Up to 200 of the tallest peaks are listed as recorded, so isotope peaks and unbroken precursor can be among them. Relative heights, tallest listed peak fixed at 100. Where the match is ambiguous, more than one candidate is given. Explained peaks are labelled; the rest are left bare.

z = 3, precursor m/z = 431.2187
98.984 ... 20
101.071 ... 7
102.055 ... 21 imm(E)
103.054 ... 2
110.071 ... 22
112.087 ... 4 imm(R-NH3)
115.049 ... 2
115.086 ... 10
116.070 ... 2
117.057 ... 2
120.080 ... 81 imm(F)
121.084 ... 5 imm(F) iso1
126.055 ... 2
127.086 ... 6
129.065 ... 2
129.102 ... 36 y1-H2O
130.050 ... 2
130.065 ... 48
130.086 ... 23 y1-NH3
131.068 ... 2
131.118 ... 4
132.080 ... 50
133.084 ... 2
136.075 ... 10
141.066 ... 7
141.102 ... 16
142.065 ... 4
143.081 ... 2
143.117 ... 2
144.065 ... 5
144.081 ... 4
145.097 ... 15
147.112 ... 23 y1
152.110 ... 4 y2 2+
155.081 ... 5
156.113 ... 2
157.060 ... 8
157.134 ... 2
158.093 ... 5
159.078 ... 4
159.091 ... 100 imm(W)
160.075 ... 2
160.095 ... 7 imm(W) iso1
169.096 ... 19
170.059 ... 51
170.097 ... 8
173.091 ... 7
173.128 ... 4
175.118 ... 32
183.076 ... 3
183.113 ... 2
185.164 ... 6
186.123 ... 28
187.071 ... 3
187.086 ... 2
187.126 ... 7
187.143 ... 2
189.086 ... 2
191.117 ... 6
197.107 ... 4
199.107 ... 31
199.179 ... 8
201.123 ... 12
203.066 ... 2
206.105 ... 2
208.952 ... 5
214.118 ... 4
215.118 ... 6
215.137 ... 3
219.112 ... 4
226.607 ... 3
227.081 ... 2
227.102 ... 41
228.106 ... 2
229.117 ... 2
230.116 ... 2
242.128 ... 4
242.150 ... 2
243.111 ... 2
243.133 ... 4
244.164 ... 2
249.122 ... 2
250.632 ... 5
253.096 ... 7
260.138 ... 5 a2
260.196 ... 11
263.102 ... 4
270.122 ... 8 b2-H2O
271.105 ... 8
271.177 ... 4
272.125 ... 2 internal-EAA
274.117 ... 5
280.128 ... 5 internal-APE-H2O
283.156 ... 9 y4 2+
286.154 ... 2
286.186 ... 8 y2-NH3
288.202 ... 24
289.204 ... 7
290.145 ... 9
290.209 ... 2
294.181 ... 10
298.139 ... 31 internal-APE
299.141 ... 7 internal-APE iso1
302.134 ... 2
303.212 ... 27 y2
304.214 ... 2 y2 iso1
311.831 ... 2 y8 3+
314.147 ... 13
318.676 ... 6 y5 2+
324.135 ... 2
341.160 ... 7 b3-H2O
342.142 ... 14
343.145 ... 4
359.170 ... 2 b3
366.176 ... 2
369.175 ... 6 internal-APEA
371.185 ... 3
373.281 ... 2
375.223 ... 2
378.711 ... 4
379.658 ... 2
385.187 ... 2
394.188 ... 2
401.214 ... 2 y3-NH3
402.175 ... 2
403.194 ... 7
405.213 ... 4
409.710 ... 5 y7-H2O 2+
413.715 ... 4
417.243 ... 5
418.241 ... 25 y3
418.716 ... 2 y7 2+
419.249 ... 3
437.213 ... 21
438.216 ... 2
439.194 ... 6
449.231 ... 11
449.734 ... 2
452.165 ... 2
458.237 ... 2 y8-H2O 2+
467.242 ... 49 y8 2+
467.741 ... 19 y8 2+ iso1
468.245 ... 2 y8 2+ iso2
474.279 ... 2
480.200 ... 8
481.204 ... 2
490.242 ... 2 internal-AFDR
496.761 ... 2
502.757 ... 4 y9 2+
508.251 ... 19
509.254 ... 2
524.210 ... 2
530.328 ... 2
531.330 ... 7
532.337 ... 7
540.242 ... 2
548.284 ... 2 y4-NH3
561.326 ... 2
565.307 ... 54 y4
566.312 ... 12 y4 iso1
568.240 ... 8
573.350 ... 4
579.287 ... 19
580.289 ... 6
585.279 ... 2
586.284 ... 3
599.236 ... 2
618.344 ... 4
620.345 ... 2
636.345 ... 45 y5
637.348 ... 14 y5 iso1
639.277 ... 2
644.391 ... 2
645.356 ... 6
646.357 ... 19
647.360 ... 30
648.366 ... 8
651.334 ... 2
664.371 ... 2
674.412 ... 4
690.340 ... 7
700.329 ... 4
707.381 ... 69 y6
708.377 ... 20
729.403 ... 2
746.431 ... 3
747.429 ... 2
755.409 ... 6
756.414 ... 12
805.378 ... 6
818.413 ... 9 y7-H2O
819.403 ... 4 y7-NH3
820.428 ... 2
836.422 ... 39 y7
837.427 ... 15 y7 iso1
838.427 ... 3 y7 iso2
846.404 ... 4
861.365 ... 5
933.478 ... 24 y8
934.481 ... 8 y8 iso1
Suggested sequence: WTAPEAAFDRK [99%]
Modifications: none; Chemical formula: C59H86N16O17; Precursor mass error: -1.1 ppm; Matched intensity: 44%; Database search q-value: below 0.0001; From protein: Tyrosine-protein kinase (MEDL_53516, A0A8S3U615); Neutral mass: 1290.634 Da; Stretches of unproven order: W1-T2

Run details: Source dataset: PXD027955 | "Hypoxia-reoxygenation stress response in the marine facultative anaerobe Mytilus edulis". Material from Mytilus edulis was analysed. Experimental condition: material: digestive gland mitochondria; extract: phosphoprotein enrichment; treatment: normoxic control. Cleavage enzyme: trypsin. The spectra were recorded on Q Exactive.